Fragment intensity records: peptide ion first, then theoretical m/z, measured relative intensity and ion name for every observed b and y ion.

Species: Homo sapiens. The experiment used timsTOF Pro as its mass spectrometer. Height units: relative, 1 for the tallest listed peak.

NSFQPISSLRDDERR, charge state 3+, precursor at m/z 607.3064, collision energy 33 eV
331.220; 0.62 "y2"
349.151; 0.71 "b3"
460.263; 0.66 "y3"
567.286; 0.69 "y9²⁺"
575.290; 0.71 "y4"
623.829; 0.44 "y10²⁺"
672.355; 0.76 "y11²⁺"
736.384; 1.00 "y12²⁺"
809.918; 0.41 "y13²⁺"
861.410; 0.26 "b8"

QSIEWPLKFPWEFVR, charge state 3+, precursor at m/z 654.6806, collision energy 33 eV
329.182; 0.51 "b3"
417.219; 0.59 "y6²⁺"
550.298; 0.13 "y4"
611.343; 0.65 "y9²⁺"
644.304; 0.26 "b5"
659.869; 0.20 "y10²⁺"
736.378; 0.30 "y5"
752.909; 0.47 "y11²⁺"
817.430; 1.00 "y12²⁺"
833.430; 0.65 "y6"
854.441; 0.15 "b7"
873.972; 0.48 "y13²⁺"
917.488; 0.54 "y14²⁺"
980.499; 0.51 "y7"
1129.604; 0.39 "b9"
1318.731; 0.15 "y10"

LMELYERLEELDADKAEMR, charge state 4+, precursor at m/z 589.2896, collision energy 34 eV
306.159; 0.82 "y2"
506.239; 0.90 "y4"
634.334; 0.39 "y5"
749.361; 0.39 "y6"
934.446; 1.00 "y15²⁺"
935.425; 0.33 "y8"
990.988; 0.46 "y16²⁺"
1055.510; 0.07 "y17²⁺"

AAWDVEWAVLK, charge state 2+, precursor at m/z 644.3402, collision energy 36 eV
329.161; 0.48 "b3"
359.265; 0.88 "y3"
430.302; 0.56 "y4"
444.188; 0.86 "b4"
543.256; 0.74 "b5"
616.382; 0.79 "y5"
672.299; 0.91 "b6"
745.424; 0.62 "y6"
844.493; 1.00 "y7"
959.520; 0.83 "y8"
1028.484; 0.28 "b9"
1145.599; 0.49 "y9"

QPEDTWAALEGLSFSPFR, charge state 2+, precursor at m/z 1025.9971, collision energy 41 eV
506.272; 0.44 "y4"
653.341; 1.00 "y5"
828.352; 0.37 "b7"
910.478; 0.44 "y8"
1039.521; 0.48 "y9"
1141.516; 0.74 "b10"
1152.605; 0.61 "y10"
1223.642; 0.15 "y11"

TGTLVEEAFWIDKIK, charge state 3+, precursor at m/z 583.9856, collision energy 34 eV
260.197; 0.88 "y2"
373.208; 0.58 "b4"
388.292; 0.66 "y3"
401.745; 0.85 "y6²⁺"
472.277; 0.47 "b5"
503.319; 0.57 "y4"
575.319; 0.74 "y9²⁺"
601.319; 0.42 "b6"
616.403; 0.62 "y5"
639.840; 0.35 "y10²⁺"
730.362; 0.48 "b7"
801.399; 0.44 "b8"
802.482; 0.49 "y6"
949.551; 1.00 "y7"
1020.588; 0.61 "y8"
1149.630; 0.57 "y9"
1278.673; 0.22 "y10"

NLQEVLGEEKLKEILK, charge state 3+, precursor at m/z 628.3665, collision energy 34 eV
260.197; 1.00 "y2"
356.193; 0.64 "b3"
500.824; 0.83 "y8²⁺"
502.324; 0.65 "y4"
584.304; 0.57 "b5"
593.856; 0.71 "y10²⁺"
650.398; 0.89 "y11²⁺"
699.932; 0.71 "y12²⁺"
743.503; 0.76 "y6"
764.453; 0.34 "y13²⁺"
828.483; 0.41 "y14²⁺"
868.993; 0.07 "b15²⁺"
871.598; 0.59 "y7"
885.025; 0.79 "y15²⁺"
1000.640; 0.45 "y8"
1129.683; 0.17 "y9"
1186.704; 0.48 "y10"

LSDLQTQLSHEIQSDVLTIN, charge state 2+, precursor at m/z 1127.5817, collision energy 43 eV
347.193; 0.66 "y3"
460.277; 1.00 "y4"
658.341; 0.47 "b6"
674.372; 0.31 "y6"
761.404; 0.61 "y7"
889.463; 0.50 "y8"
899.483; 0.54 "b8"
1365.701; 0.53 "b12"

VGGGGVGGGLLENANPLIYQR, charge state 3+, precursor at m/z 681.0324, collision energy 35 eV
395.235; 1.00 "y6²⁺"
427.230; 1.00 "b6"
466.241; 0.43 "y3"
579.325; 0.87 "y4"
692.409; 0.44 "y5"
711.378; 0.88 "b10"
789.462; 0.57 "y6"
824.462; 0.52 "b11"
903.505; 0.45 "y7"
914.489; 0.12 "y18²⁺"
953.505; 0.52 "b12"
974.542; 0.39 "y8"
1088.585; 0.72 "y9"
1217.627; 0.62 "y10"

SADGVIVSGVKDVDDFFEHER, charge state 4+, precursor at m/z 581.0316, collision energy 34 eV
274.103; 0.85 "b3"
430.193; 0.95 "b5"
441.220; 0.54 "y3"
547.731; 0.74 "y8²⁺"
570.263; 0.62 "y4"
717.331; 0.71 "y5"
718.826; 0.10 "y11²⁺"
768.360; 0.61 "y12²⁺"
840.387; 0.85 "y14²⁺"
864.400; 0.28 "y6"
889.921; 1.00 "y15²⁺"
946.463; 0.30 "y16²⁺"
1094.454; 0.75 "y8"
1308.549; 0.62 "y10"

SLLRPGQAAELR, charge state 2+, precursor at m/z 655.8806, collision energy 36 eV
288.203; 0.72 "y2"
470.309; 0.67 "b4"
559.320; 1.00 "y5"
624.383; 0.53 "b6"
687.378; 0.32 "y6"
823.478; 0.67 "b8"
841.453; 0.49 "y8"
894.516; 0.91 "b9"
997.554; 0.75 "y9"
1023.558; 0.81 "b10"

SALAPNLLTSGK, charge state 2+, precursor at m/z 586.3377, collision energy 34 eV
272.160; 0.48 "b3"
291.166; 0.27 "y3"
343.198; 0.51 "b4"
392.214; 0.58 "y4"
440.250; 0.29 "b5"
618.382; 0.26 "y6"
732.425; 0.74 "y7"
829.478; 1.00 "y8"
900.515; 0.60 "y9"
1013.599; 0.29 "y10"
1025.563; 0.53 "b11"

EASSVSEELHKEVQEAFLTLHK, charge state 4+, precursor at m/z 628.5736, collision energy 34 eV
397.256; 0.96 "y3"
415.250; 1.00 "y7²⁺"
498.303; 0.69 "y4"
611.388; 0.34 "y5"
758.456; 0.57 "y6"
790.433; 0.63 "y13²⁺"
829.493; 0.33 "y7"
877.416; 0.95 "b16²⁺"
958.536; 0.44 "y8"
1019.534; 0.99 "y17²⁺"